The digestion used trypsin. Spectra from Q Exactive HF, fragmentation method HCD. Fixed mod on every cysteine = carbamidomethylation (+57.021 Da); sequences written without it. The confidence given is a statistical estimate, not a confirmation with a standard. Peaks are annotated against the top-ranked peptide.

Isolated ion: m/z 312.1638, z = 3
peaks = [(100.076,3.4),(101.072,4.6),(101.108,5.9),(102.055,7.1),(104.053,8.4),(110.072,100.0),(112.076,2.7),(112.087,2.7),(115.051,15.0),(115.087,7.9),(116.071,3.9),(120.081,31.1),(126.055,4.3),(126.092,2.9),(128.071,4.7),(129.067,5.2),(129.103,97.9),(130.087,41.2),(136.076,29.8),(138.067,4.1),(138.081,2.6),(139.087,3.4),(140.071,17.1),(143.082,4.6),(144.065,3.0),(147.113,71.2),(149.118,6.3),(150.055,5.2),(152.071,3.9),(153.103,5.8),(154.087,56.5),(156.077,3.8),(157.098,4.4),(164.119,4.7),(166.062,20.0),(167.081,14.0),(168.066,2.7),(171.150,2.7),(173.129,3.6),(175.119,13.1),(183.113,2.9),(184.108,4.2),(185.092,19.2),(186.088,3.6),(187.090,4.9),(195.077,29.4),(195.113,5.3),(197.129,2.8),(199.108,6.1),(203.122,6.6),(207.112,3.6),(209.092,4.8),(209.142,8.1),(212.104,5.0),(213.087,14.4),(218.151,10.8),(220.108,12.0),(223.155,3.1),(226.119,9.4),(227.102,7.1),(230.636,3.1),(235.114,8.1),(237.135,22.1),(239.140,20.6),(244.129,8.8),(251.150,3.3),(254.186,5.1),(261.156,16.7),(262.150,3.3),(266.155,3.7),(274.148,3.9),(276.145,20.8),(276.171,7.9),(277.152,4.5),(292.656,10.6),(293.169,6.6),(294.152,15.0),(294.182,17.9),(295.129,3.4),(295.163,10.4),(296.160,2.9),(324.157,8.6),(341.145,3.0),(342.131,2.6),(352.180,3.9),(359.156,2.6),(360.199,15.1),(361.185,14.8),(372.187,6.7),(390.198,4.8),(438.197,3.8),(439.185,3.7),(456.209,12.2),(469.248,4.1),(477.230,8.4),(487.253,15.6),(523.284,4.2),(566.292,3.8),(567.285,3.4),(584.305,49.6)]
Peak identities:
147.113  y1
261.156  y2
390.198  y3
487.253  y4
244.129  y4(2+)
584.305  y5
292.656  y5(2+)
361.185  y6(2+)
274.148  y7(3+)
115.051  b2
129.103  y1-H2O
130.087  y1-NH3
372.187  y3-H2O
187.090  y3-NH3(2+)
566.292  y5-H2O
352.180  y6-H2O(2+)
324.157  PPE internal
341.145  PEN internal
438.197  PPEN internal
101.108  K immonium
102.055  E immonium
110.072  H immonium
Putative peptide: GGVHPPENK (99%)
Molecular formula: C40H63N13O13
Theoretical neutral mass: 933.4668 Da
Backbone bonds with an ion: 7 of 8
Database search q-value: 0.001
Observed mass: 933.470 Da